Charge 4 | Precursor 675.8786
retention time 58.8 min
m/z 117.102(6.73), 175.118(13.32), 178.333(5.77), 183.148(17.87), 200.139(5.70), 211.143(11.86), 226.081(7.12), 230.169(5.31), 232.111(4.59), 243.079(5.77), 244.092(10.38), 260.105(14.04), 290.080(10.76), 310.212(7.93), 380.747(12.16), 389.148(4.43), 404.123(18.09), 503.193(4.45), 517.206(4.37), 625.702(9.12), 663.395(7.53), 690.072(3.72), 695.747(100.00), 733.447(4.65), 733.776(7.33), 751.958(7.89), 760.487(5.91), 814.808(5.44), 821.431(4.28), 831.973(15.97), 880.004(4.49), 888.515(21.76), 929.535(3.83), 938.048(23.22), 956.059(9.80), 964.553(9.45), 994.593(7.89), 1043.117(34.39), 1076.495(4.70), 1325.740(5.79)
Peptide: VC(+57.02)ENIPIVLC(+57.02)GNK(+229.16)VDIK(+229.16)DR
Confidence: very high
Not ruled out: none close
Chemical formula: C111[13C]8H204N30[15N]2O34S2
Error: -0.6 ppm
Bond coverage: 11 of 18
Protein: GTP-binding nuclear protein Ran (RAN, P62826)
Residues: 111-129
Organism: Homo sapiens
Neutral mass: 2699.485 Da
Residues the ladder does not order: V1-C2, G11-D15, I16-D18
Assigned peaks: 175.118 = y1+ +R | 760.487 = y4+ +IK(+229.16)D | 380.747 = y4++ | 751.958 = y9++ | 831.973 = y10++ +C(+57.02) | 888.515 = y11++ +L | 938.048 = y12++ +V | 625.702 = y12+++ | 994.593 = y13++ +I | 663.395 = y13+++ | 1043.117 = y14++ +P | 695.747 = y14+++ | 733.447 = y15+++ +I | 260.105 = b2+ +VC(+57.02) | 389.148 = b3+ +E | 503.193 = b4+ +N | 880.004 = y11-NH3++ | 929.535 = y12-NH3++ | 232.111 = a2+ | 183.148 = internal IP-CO | 211.143 = internal IP | 226.081 = internal EN-H2O | 244.092 = internal EN | 290.080 = internal C(+57.02)E | 310.212 = internal PIV | 404.123 = internal C(+57.02)EN | 517.206 = internal C(+57.02)ENI | 230.169 = cleaved tag | 733.776 = y15+++ 13C

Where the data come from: Sampled organism(s): Homo sapiens. Recorded for this sample: material: cultured cells. Peptides were generated by digestion with trypsin. Mass spectrometer: Orbitrap Fusion Lumos. Fragmentation method: HCD.